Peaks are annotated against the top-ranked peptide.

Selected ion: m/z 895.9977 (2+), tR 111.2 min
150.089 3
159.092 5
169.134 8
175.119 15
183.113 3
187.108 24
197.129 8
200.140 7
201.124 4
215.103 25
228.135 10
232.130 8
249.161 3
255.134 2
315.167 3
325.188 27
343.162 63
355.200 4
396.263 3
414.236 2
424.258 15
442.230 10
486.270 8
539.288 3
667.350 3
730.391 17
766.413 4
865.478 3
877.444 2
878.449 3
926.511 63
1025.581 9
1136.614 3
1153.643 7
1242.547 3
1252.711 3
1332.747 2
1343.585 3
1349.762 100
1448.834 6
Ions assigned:
175.119	y1
486.270	y4
730.391	y6
926.511	y8
1025.581	y9
1153.643	y10
1252.711	y11
1349.762	y12
1448.834	y13
215.103	b2
343.162	b3
442.230	b4
539.288	b5
766.413	b7
865.478	b8
1136.614	y10-NH3
1332.747	y12-NH3
187.108	a2
315.167	a3
414.236	a4
169.134	int(VP-CO)
197.129	int(VP)
200.140	int(VQ-CO)
228.135	int(VQ)
325.188	int(QVP)
424.258	int(VQVP)
Match: DVQVPVQVPVPFPVDR (0.99)
Monoisotopic mass: 1789.9727 Da
Precursor mass error: +4.6 ppm
Matched intensity: 90%
Cleavages seen: 10 of 15
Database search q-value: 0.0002

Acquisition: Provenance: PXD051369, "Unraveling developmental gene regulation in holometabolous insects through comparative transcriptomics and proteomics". The sample was sourced from Bombyx mori. Enzyme: trypsin. Mass spectrometer Orbitrap Exploris 480, fragmentation HCD.